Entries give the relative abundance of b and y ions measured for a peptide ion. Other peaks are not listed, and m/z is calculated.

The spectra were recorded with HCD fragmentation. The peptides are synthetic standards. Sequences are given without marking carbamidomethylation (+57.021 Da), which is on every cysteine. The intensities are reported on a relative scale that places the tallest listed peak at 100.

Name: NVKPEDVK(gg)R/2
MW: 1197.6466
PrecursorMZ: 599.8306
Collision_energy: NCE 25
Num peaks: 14
175.12 2 y1
214.12 16 b2
342.21 6 b3
417.26 1 y2
429.23 2 y6^2
493.27 50 y7^2
516.33 6 y3
542.81 5 y8^2
631.35 2 y4
683.34 5 b6
760.39 1 y5
857.45 100 y6
985.54 11 y7
1024.54 1 b8

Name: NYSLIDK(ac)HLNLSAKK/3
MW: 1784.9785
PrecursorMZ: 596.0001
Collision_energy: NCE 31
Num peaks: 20
147.11 11 y1
275.21 6 y2
278.11 20 b2
346.24 4 y3
365.15 5 b3
433.28 6 y4
455.78 4 y8^2
540.83 21 y9^2
546.36 3 y5
598.34 31 y10^2
654.89 43 y11^2
660.40 11 y6
711.43 31 y12^2
754.94 100 y13^2
773.49 11 y7
836.48 6 y14^2
910.55 14 y8
1080.65 4 y9
1195.68 9 y10
1308.76 3 y11

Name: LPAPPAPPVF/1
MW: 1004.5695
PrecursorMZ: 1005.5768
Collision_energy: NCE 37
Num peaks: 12
166.09 1 y1
211.14 6 b2
265.15 4 y2
282.18 4 b3
362.21 21 y3
379.23 13 b4
459.26 100 y4
476.29 4 b5
530.30 1 y5
547.32 5 b6
627.35 3 y6
724.40 31 y7

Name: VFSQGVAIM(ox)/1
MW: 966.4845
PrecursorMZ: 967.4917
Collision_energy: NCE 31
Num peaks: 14
166.05 100 y1
247.14 38 b2
279.14 83 y2
334.18 11 b3
350.17 64 y3
449.24 16 y4
462.23 16 b4
506.26 22 y5
519.26 74 b5
618.32 32 b6
634.32 10 y6
689.36 50 b7
721.35 15 y7
802.45 14 b8

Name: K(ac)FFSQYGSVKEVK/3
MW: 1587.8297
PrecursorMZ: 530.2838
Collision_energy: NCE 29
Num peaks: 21
147.11 22 y1
246.18 30 y2
318.18 36 b2
373.72 10 y7^2
375.22 3 y3
455.26 5 y8^2
465.25 21 b3
503.32 9 y4
519.28 8 y9^2
552.28 3 b4
562.80 42 y10^2
602.39 6 y5
636.34 100 y11^2
672.34 10 b11^2
680.34 19 b5
689.42 12 y6
709.87 45 y12^2
746.44 49 y7
909.50 38 y8
1037.56 4 y9
1124.59 10 y10

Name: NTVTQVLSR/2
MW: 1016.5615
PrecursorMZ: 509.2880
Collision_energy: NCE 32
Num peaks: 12
175.12 5 y1
216.10 26 b2
262.15 8 y2
315.17 6 b3
352.21 2 y6^2
375.24 12 y3
416.21 2 b4
474.30 17 y4
602.36 21 y5
703.41 100 y6
802.48 55 y7
903.53 3 y8

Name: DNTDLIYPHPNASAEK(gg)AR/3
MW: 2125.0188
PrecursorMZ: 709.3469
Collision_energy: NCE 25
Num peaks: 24
175.12 1 y1
230.08 26 b2
331.12 10 b3
446.15 16 b4
488.29 1 y3
529.27 11 y9^2
559.24 14 b5
597.80 33 y10^2
617.34 1 y4
646.33 62 y11^2
672.32 5 b6
688.37 1 y5
727.86 100 y12^2
775.41 3 y6
784.40 78 y13^2
840.94 50 y14^2
846.44 3 y7
898.46 56 y15^2
948.98 43 y16^2
960.49 3 y8
1057.54 32 y9
1194.60 3 y10
1291.65 7 y11
1454.71 1 y12

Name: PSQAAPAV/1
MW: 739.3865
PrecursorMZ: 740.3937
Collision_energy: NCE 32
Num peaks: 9
185.09 8 b2
189.12 2 y2
286.18 46 y3
313.15 65 b3
357.21 16 y4
384.19 100 b4
455.22 82 b5
552.28 9 b6
623.31 6 b7

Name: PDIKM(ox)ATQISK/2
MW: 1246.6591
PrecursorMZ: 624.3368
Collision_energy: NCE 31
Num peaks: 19
147.11 46 y1
213.09 100 b2
234.14 77 y2
326.17 33 b3
347.23 14 y3
451.23 5 b8^2
454.27 13 b4
461.75 20 y8^2
475.29 6 y4
518.30 76 y9^2
551.28 8 b10^2
575.81 25 y10^2
601.30 7 b5
647.37 36 y6
794.41 48 y7
901.44 19 b8
922.50 38 y8
1014.53 8 b9
1035.59 7 y9

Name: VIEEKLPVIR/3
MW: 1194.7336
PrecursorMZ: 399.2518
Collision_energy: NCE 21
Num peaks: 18
175.12 4 y1
213.16 24 b2
242.67 21 y4^2
288.20 5 y2
299.21 2 y5^2
356.72 1 b6^2
363.26 6 y6^2
387.27 6 y3
427.78 11 y7^2
471.24 4 b4
484.32 65 y4
492.30 100 y8^2
548.84 76 y9^2
597.41 12 y5
599.34 5 b5
712.42 5 b6
725.50 5 y6
854.55 2 y7

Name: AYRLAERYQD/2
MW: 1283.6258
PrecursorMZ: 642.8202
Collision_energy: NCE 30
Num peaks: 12
235.11 9 b2
262.10 7 y2
391.21 14 b3
425.17 10 y3
430.74 15 b7^2
512.27 18 b8^2
576.30 100 b9^2
581.27 19 y4
704.37 24 b6
710.31 8 y5
781.35 18 y6
894.43 36 y7

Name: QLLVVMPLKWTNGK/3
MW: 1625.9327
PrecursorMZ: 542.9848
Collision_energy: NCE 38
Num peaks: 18
147.11 29 y1
204.13 14 y2
242.15 15 b2
318.18 18 y3
355.23 7 b3
367.20 7 y6^2
419.22 28 y4
423.75 8 y7^2
472.27 70 y8^2
537.79 28 y9^2
605.30 64 y5
636.86 6 y11^2
684.41 5 b6
733.40 42 y6
846.48 27 y7
943.54 100 y8
1074.58 21 y9
1173.64 7 y10

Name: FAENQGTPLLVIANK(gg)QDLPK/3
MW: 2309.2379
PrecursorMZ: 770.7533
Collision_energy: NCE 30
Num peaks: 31
147.11 6 y1
219.11 57 b2
244.17 87 y2
348.16 20 b3
357.25 16 y3
462.20 13 b4
472.28 11 y4
478.76 8 y7^2
514.28 17 y8^2
570.82 16 y9^2
590.26 11 b5
600.34 23 y5
620.36 4 y10^2
647.28 3 b6
676.90 6 y11^2
748.33 20 b7
781.97 48 y13^2
832.49 8 y14^2
842.47 21 y6
861.00 13 y15^2
925.03 6 y16^2
956.52 57 y7
958.46 28 b9
1027.55 100 y8
1046.57 5 y18^2
1071.55 18 b10
1140.64 72 y9
1170.62 8 b11
1239.71 42 y10
1352.79 10 y11
1562.93 14 y13

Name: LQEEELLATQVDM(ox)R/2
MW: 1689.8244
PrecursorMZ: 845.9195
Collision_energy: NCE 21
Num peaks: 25
175.12 8 y1
242.15 26 b2
322.15 13 y2
371.19 11 b3
437.18 26 y3
500.24 8 b4
536.25 24 y4
629.28 18 b5
664.31 32 y5
725.35 11 y12^2
742.36 37 b6
765.36 71 y6
789.38 5 y13^2
836.39 100 y7
855.45 47 b7
926.48 32 b8
949.48 50 y8
1027.53 13 b9
1062.56 21 y9
1155.59 5 b10
1191.60 11 y10
1254.66 13 b11
1320.65 11 y11
1369.68 3 b12
1449.69 24 y12